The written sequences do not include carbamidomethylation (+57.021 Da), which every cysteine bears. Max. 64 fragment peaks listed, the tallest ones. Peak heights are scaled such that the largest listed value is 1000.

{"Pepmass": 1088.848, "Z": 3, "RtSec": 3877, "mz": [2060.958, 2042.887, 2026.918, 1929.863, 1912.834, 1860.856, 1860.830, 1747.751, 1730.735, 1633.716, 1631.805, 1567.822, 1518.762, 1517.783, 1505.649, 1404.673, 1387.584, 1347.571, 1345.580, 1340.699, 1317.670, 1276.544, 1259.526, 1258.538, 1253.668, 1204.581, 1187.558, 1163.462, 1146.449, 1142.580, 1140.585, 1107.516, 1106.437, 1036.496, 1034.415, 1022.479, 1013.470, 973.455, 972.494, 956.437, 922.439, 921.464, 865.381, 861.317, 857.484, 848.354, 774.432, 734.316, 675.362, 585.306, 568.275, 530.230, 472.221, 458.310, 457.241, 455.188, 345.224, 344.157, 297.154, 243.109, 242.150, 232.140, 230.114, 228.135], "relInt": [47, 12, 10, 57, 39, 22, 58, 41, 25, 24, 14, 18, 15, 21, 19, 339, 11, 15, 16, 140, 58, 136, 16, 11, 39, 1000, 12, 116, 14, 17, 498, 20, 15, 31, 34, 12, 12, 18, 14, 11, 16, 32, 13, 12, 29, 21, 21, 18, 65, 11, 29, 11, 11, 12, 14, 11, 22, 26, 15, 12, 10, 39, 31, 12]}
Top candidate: GPPTHDENGEEIQTQNISIPADM[+15.9949]VGCIIGR
Assignment confidence: 99%
Calculated mass: 3263.5187 Da
Intensity explained: 81%
Cleavages seen: 19 of 29
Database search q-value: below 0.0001
Order taken from the database: G1-E7, G9-E10, Q13-T14, G25-C26, G29-R30
Explained peaks: [(1204.581, "y11+"), (1140.585, "y11-CH4SO+"), (1340.699, "y13-CH4SO+"), (1276.544, "b12+"), (1163.462, "b11+"), (675.362, "y6+"), (1317.670, "y12+"), (1860.830, "b17+"), (1929.863, "b18-H2O+"), (2060.958, "b19+"), (1747.751, "b16+"), (232.140, "y2+"), (1253.668, "y12-CH4SO+"), (1034.415, "b10+"), (921.464, "y8+"), (230.114, "internal QT"), (1036.496, "y9+"), (344.157, "internal TQN"), (1730.735, "b16-NH3+"), (1633.716, "b15+"), (345.224, "y3+"), (848.354, "b8+"), (774.432, "y7+"), (1517.783, "y14+"), (1107.516, "y10+"), (1505.649, "b14+"), (1567.822, "y15-CH4SO+"), (734.316, "b7+"), (1259.526, "b12-NH3+"), (922.439, "y17-NH3++"), (1146.449, "b11-NH3+"), (972.494, "y9-CH4SO+"), (457.241, "internal TQNI"), (1631.805, "y15+"), (865.381, "b16-H2O++"), (1187.558, "y11-NH3+"), (458.310, "y4+"), (243.109, "internal QN"), (1022.479, "b19-NH3++"), (228.135, "internal NI"), (1258.538, "b12-H2O+"), (1387.584, "b13-NH3+"), (530.230, "internal PADM[+15.9949]V"), (242.150, "internal IQ")]

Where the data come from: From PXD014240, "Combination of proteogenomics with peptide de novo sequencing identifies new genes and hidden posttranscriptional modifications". Sampled organism(s): Sordaria macrospora. Experimental condition: strain: R19027 (wild type); genotype: wild type; genome: PRJNA391581; material: mycelium; time: 7 days; medium: BMM liquid medium; method: trypsin digestion, pH 8. Protein digestion was performed with trypsin.